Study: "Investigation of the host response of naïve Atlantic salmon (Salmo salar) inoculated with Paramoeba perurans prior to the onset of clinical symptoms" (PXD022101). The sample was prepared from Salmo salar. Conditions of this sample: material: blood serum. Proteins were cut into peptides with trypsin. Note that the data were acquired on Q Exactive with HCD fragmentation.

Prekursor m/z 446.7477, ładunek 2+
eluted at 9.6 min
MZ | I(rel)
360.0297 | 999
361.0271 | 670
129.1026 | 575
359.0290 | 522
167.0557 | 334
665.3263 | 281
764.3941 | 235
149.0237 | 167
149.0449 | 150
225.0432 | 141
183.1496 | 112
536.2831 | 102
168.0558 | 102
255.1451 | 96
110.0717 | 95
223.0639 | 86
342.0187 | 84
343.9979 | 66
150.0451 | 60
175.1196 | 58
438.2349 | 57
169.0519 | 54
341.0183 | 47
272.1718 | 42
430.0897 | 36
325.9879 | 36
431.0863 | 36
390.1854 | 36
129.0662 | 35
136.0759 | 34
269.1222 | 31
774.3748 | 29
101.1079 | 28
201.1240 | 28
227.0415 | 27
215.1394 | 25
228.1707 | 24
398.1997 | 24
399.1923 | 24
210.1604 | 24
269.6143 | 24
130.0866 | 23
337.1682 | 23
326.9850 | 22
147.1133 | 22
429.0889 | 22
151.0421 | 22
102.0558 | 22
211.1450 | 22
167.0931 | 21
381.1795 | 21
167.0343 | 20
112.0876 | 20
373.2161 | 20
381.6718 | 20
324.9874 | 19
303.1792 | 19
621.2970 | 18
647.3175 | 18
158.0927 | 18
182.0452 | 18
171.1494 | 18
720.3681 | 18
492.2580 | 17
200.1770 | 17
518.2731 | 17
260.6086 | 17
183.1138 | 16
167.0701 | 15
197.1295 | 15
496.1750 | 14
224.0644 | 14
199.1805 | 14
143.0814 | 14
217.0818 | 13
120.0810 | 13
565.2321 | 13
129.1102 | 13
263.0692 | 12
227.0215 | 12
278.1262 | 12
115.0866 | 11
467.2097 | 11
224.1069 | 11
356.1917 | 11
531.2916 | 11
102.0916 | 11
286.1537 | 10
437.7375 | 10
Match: KVEYTPR (99%)
Modified residues: none
Precursor mass error: -0.6 ppm
Intensity explained: 18%
Cleavages seen: 6 of 6
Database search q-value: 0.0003
Source protein: Galectin-3-binding protein A (LOC106613533, A0A1S3T456)
Residues: 411-417
Order taken from the database: none
Assigned peaks: 665.3263 y(5) | 764.3941 y(6) | 536.2831 y(4) | 255.1451 y(2)-17 | 175.1196 y(1) | 438.2349 parent-17^2 | 272.1718 y(2) | 136.0759 immonium Y | 101.1079 a(1) | 228.1707 b(2) | 210.1604 b(2)-18 | 102.0558 immonium E | 211.1450 b(2)-17 | 112.0876 immonium R-17 | 373.2161 y(3) | 647.3175 y(5)-18 | 158.0927 y(1)-17 | 200.1770 a(2) | 518.2731 y(4)-18 | 356.1917 y(3)-17